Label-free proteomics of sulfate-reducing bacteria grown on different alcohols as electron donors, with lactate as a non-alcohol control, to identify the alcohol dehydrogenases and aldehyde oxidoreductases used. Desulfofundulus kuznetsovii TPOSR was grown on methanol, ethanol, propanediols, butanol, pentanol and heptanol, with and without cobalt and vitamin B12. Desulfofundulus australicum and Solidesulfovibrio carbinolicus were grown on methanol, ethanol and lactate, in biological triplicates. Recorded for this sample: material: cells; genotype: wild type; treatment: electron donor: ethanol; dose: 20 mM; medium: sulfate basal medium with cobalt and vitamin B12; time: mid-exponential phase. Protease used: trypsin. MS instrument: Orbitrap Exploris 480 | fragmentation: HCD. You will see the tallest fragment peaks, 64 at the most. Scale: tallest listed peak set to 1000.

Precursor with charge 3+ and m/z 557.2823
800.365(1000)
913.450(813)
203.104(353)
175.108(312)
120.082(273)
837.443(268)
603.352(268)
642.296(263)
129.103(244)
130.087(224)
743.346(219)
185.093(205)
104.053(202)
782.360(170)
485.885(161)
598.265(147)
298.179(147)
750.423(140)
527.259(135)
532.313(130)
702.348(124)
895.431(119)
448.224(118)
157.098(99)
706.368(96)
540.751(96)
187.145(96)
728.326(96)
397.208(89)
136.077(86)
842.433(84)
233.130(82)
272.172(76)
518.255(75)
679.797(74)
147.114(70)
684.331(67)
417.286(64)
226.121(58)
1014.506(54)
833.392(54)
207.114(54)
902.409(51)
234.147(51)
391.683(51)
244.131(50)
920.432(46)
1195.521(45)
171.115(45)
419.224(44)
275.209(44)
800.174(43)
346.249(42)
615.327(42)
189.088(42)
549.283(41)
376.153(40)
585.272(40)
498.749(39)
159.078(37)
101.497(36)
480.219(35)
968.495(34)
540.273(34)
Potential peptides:
1) DKINSGSMSFADAAKK - 0.99
Molecular formula: C70H116N20O25S; Error: +6.5 ppm; Intensity explained: 29%; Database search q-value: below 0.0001; From protein: Peptidylprolyl isomerase (C3Y92_09950, A0A4P6I182); Residues: 203-218; Measured neutral mass: 1668.825 Da
Peak labels:
104.05 → imm(M)
120.08 → imm(F)
129.10 → y_1-H2O
130.09 → y_1-NH3
147.11 → y_1
226.12 → b_2-H2O
244.13 → b_2
275.21 → y_2
346.25 → y_3
417.29 → y_4
532.31 → y_5
603.35 → y_6
684.33 → b_7-H2O
702.35 → b_7
750.42 → y_7
833.39 → b_8
837.44 → y_8
902.41 → b_9-H2O
920.43 → b_9
968.50 → y_9
Probably mixed in: TTLGTGGMYSK (2+), giving b_2 203.10, y_2 234.15, y_5 585.27, y_6 642.30, y_7 743.35, y_8 800.37, y_9 913.45, y_10 1014.51